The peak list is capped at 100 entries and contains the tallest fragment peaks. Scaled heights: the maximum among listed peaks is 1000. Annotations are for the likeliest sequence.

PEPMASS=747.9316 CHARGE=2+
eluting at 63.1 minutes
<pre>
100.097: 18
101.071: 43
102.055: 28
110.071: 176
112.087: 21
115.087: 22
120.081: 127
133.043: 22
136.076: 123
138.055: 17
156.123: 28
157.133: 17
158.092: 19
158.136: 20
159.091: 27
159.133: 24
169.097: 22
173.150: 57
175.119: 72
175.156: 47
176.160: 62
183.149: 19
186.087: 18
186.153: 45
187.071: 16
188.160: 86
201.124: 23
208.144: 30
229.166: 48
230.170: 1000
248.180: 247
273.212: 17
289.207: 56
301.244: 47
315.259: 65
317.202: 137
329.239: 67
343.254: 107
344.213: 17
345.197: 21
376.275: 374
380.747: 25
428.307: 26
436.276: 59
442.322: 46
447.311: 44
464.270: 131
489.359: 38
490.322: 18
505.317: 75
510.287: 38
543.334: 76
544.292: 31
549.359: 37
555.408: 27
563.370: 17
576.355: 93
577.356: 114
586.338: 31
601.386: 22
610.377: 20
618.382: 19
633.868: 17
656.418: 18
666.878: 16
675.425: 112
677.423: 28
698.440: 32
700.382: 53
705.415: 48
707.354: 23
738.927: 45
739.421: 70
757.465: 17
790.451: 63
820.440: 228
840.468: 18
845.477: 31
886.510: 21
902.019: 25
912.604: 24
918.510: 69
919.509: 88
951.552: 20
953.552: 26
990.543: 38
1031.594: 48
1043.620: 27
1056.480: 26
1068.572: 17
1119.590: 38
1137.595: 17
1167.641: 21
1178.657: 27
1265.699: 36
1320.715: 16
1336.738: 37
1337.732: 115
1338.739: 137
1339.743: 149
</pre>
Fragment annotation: 376.275 [y1+], 505.317 [y2+], 576.355 [y3+], 675.425 [y4+], 790.451 [y5+], 918.510 [y6+], 1031.594 [y7+], 1178.657 [y8+], 317.202 [b1+], 464.270 [b2+], 577.356 [b3+], 705.415 [b4+], 820.440 [b5+], 919.509 [b6+], 990.543 [b7+], 1119.590 [b8+], 289.207 [a1+], 436.276 [a2+], 549.359 [a3+], 677.423 [a4+], 738.927 [precursor-H2O++], 739.421 [precursor-NH3++], 101.071 [imm Q], 102.055 [imm E], 120.081 [imm F], 230.170 [tag ion]
Best hit: [TMT6plex]-SFLQDVAEK[TMT6plex]
Posterior probability: 0.99
Chemical formula: C62[13C]8H113N13[15N]2O20 | Precursor mass error: -0.6 ppm | Intensity explained: 51% | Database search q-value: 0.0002

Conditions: The sample was sourced from Oreochromis niloticus niloticus. Nile tilapia were infected with a virulent Streptococcus agalactiae strain (HN016) or its attenuated passage-derived strain (YM001), alongside uninfected controls, to study how the pathogen causes acute meningitis. Host tissues were analysed by TMT-labelled quantitative proteomics with high-pH peptide fractionation. Conditions of this sample: fraction: 10. The enzyme used for digestion was trypsin. Measured on Q Exactive (HCD).